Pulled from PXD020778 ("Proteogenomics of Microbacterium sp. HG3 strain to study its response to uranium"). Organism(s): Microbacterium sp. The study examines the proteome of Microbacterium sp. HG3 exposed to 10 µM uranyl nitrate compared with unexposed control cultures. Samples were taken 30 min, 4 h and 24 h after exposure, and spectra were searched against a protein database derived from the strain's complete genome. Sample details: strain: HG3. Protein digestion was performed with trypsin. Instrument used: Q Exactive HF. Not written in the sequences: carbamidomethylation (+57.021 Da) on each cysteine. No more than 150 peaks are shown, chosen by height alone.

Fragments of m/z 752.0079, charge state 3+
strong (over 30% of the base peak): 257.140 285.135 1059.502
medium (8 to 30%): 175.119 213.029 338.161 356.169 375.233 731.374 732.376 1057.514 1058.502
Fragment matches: [(175.12, "y1"), (375.23, "y3"), (285.14, "b2"), (356.17, "b3"), (338.16, "b3-H2O"), (257.14, "a2")]
Rank 1: HFAGYSETQGGRDASEADISR [60%]